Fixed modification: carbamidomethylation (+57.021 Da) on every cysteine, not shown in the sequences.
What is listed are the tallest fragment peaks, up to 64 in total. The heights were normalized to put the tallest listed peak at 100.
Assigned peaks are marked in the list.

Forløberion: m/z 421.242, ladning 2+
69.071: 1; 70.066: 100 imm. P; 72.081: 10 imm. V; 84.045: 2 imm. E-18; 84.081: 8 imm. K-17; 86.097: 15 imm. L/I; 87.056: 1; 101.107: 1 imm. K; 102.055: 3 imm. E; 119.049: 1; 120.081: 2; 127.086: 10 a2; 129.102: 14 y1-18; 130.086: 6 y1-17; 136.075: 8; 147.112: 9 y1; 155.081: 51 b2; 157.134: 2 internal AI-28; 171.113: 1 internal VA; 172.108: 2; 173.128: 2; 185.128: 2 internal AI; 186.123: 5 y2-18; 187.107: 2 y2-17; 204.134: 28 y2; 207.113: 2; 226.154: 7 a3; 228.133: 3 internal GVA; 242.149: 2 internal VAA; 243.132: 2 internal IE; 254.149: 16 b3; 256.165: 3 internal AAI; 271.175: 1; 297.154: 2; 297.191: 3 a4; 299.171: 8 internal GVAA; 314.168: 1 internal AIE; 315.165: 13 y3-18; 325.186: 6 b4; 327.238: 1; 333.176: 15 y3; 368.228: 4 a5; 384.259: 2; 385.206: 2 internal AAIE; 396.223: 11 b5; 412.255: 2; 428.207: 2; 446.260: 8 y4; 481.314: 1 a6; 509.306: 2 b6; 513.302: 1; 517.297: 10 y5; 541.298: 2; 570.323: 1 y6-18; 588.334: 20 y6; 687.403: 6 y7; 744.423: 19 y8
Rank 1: PGVAAIEGK
Chance of being right: 0.99
PTMs: none | Chemical formula: C37H64N10O12 | Monoisotopic mass: 840.4705 Da | Intensity explained: 93% | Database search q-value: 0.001 | Protein: Phosphoglycerate kinase (pgk, D8DY78) | Species: Segatella baroniae | Cleavage: one end was not made by the enzyme | Order not fixed by the main ion series: none

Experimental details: Sample species: Segatella baroniae B14. Experimental condition: strain: B14; material: cells; medium: M2-B. Protein digestion was performed with trypsin. Instrument: Q Exactive HF (fragmentation by HCD).